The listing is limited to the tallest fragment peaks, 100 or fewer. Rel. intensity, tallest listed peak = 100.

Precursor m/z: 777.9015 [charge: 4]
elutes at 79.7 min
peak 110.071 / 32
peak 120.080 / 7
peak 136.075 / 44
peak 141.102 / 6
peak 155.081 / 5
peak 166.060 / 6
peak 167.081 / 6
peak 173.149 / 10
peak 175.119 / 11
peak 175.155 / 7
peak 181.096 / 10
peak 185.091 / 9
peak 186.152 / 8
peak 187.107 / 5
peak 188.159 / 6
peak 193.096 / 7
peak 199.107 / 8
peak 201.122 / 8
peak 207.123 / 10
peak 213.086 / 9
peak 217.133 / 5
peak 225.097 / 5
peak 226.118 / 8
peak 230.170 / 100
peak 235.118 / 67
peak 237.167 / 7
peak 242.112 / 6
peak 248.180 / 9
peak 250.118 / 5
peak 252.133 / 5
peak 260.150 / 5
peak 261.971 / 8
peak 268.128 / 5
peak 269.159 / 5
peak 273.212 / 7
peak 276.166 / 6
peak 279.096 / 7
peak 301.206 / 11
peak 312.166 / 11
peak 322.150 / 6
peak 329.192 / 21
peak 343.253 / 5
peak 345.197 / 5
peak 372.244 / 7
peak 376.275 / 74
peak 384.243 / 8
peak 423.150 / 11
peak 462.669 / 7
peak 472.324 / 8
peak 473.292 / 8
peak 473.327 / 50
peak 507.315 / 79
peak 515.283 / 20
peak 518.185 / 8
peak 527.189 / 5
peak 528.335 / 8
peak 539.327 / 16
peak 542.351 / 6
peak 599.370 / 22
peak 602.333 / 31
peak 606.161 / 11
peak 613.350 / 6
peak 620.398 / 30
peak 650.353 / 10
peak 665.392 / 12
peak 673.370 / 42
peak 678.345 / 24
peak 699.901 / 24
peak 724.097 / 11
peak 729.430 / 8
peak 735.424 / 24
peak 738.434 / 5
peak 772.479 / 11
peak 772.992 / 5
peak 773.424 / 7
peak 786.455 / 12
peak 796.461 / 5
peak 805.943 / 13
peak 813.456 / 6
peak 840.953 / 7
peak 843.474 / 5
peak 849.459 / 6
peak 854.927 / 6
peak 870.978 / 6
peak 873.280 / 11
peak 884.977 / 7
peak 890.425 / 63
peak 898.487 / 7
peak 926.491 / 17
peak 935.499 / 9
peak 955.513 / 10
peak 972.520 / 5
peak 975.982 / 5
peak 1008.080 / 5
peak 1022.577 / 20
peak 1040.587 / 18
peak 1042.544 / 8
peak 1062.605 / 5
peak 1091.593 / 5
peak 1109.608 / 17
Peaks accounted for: 376.275 [y1]; 507.315 [y2]; 620.398 [y3]; 735.424 [y4]; 898.487 [y5]; 955.513 [y6]; 1042.544 [y7]; 301.206 [b1]; 372.244 [b2]; 473.292 [b3]; 602.333 [b4]; 673.370 [b5]; 786.455 [b6]; 843.474 [b7]; 972.520 [b8]; 665.392 [b9++]; 854.927 [b12++]; 699.901 [b10-H3PO4++]; 805.943 [b12-H3PO4++]; 849.459 [b13-H3PO4++]; 884.977 [b14-H3PO4++]; 935.499 [b15-H3PO4++]; 975.982 [b15-NH3++]; 273.212 [a1]; 423.150 [internal-SGYD]; 136.075 [Imm-Y]; 230.170 [cleaved tag]
Call: (+229.16)-AATEALGEK(+229.16)S(+79.97)PDSATVSGYDIMK(+229.16) - 0.99
Elemental formula: C123[13C]12H222N28[15N]3O47PS | Theoretical neutral mass: 3107.5706 Da | Precursor mass error: +2.0 ppm | Cleavages seen: 17 of 22 | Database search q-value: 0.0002 | Taxon: Homo sapiens | Observed mass: 3107.577 Da | Residues the ladder does not order: S10-D12, S13-V16

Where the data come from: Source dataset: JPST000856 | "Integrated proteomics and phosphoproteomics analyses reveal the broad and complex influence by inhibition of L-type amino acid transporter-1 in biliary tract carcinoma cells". The sample material stems from Homo sapiens. Experimental condition: strain: HuCCT1; material: biliary tract cancer cells; extract: IMAC phosphopeptide enrichment. Digestion: trypsin. Mass spectrometer used: Q Exactive.